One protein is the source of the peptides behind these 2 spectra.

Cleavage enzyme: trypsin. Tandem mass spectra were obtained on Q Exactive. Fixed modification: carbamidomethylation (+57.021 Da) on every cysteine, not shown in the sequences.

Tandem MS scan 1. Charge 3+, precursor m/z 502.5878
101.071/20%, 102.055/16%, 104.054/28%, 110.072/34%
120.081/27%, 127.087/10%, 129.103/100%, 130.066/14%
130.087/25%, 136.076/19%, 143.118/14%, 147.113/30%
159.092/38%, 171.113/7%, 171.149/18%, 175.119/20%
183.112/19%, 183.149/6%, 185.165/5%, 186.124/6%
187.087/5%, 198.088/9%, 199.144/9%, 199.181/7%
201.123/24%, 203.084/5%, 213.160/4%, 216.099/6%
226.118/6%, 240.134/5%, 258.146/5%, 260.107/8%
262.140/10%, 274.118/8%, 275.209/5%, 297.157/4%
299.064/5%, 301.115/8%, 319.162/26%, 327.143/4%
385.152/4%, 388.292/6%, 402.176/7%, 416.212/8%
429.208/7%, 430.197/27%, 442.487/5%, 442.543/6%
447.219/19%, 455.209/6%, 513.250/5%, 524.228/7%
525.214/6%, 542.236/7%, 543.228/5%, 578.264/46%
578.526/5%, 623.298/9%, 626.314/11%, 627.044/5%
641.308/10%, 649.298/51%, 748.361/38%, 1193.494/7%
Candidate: QSWASVVVAMQGDK
Confidence in the match: 99%
Ion assignments: 101.071 is a1, 104.054 is M immonium, 129.103 is y1-H2O, 130.087 is y1-NH3, 143.118 is internal VA-CO, 147.113 is y1, 159.092 is W immonium, 171.113 is internal VA, 171.149 is internal VV-CO, 198.088 is b2-H2O, 199.144 is internal VV, 203.084 is internal AM, 216.099 is b2, 240.134 is internal ASV-H2O, 258.146 is internal ASV, 260.107 is internal MQ, 262.140 is y2, 274.118 is internal SW, 301.115 is internal QGD, 319.162 is y3, 385.152 is b3-NH3, 402.176 is b3, 429.208 is y4-H2O, 430.197 is y4-NH3, 447.219 is y4, 455.209 is b4-H2O, 542.236 is b5-H2O, 543.228 is b5-NH3, 578.264 is y5, 641.308 is b6-H2O, 649.298 is y6, 748.361 is y7

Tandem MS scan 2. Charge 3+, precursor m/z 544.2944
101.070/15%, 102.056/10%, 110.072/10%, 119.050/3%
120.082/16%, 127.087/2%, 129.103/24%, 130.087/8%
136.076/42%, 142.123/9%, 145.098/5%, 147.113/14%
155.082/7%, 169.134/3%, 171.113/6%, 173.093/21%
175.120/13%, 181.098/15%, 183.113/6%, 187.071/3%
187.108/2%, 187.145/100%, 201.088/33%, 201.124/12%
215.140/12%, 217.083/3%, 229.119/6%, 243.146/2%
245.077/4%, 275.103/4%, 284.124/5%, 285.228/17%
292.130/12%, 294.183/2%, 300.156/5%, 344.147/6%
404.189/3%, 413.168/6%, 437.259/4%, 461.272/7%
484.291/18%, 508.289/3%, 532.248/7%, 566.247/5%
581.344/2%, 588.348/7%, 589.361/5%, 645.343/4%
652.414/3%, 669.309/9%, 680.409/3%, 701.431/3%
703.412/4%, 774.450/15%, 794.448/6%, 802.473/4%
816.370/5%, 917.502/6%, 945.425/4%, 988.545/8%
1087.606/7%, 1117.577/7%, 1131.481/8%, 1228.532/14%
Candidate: TIAEVEDVANKSNIK
Confidence in the match: 99%
Ion assignments: 102.056 is E immonium, 129.103 is y1-H2O, 130.087 is y1-NH3, 147.113 is y1, 187.145 is a2, 215.140 is b2, 300.156 is internal AEV, 344.147 is internal VED, 437.259 is y8++, 461.272 is y4, 589.361 is y5, 703.412 is y6, 774.450 is y7, 988.545 is y9, 1117.577 is y10
Another precursor seems to contribute: YQIPGEEFHQNDR, 3+, precursor 544.92. Ions: 175.120 is y1, 292.130 is b2, 404.189 is y3, 532.248 is y4, 669.309 is y5, 945.425 is y7, 1131.481 is y9, 1228.532 is y10

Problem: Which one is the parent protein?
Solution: FMN-binding protein (FUT82_10680, A0A0B7GSV5, Treponema phagedenis).

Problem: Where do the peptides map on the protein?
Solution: QSWASVVVAMQGDK (43-56), TIAEVEDVANKSNIK (138-152).

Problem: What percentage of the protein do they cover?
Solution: 29 of 180 residues covered (16%).